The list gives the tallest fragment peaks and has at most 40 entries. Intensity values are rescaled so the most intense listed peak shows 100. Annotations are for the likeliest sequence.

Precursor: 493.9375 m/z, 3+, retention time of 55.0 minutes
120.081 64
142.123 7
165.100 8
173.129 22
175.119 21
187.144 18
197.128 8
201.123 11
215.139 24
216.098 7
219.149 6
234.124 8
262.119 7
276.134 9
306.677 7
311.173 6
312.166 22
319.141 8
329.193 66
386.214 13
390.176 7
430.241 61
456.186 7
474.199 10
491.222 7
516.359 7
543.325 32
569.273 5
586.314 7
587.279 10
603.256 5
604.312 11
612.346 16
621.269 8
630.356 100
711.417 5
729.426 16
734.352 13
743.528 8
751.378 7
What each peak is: 120.081 -> imm. F, 165.100 -> y3^2+, 173.129 -> int. SL-CO, 175.119 -> y1, 187.144 -> a2, 197.128 -> b2-H2O, 201.123 -> int. SL, 215.139 -> b2, 216.098 -> int. TN, 234.124 -> int. NF-CO, 262.119 -> int. NF, 276.134 -> int. FGA, 306.677 -> y6-H2O^2+, 311.173 -> b3-H2O, 312.166 -> y3-NH3, 319.141 -> int. NFG, 329.193 -> y3, 390.176 -> int. NFGA, 430.241 -> y4, 543.325 -> y5, 587.279 -> b6-NH3, 604.312 -> b6, 612.346 -> y6-H2O, 630.356 -> y6, 711.417 -> y7-H2O, 729.426 -> y7, 734.352 -> b7-NH3, 751.378 -> b7
Proposed sequence: ITNFGAFVSLTPGR
Estimated probability: 99%
PTMs: none
Formula: C68H106N18O19
Matched intensity: 87%
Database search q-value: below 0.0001
Protein match: Polyribonucleotide nucleotidyltransferase (pnp, Q0RDT1)
Residues: 657-670
Measured neutral mass: 1478.791 Da
Residues whose order the peaks leave open: I1-T2, N3-A6, P12-G13

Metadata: Sample species: Frankia alni ACN14a. Sample details: strain: ACN14a. Digested with trypsin. The instrument in this experiment was Q Exactive.